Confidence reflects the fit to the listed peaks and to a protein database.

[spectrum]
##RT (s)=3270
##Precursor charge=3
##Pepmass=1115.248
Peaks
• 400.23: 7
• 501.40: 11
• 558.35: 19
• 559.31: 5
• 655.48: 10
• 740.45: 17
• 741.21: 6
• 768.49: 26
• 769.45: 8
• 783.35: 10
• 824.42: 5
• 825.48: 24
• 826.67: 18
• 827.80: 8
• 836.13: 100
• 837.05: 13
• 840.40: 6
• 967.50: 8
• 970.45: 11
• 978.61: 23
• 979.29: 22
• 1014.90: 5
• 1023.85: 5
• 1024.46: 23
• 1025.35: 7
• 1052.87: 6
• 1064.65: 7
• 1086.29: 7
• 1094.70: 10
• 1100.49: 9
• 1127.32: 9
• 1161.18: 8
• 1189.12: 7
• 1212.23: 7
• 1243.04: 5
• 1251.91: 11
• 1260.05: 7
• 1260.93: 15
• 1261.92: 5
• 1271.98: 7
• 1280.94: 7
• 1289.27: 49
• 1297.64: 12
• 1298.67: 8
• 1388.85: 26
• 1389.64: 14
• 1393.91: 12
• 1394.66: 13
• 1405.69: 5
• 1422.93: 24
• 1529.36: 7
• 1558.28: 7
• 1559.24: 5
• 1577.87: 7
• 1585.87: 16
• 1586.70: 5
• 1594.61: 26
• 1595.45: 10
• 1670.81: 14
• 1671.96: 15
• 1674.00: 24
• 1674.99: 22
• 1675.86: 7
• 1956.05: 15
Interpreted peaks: no ion series assigned
ID: none found

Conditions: The sample under study is from Homo sapiens. For digestion, trypsin was used. The mass spectrometer used was Orbitrap Fusion Lumos, with CID as the fragmentation method. Fragments were measured at unit resolution, so match them within 0.5 m/z.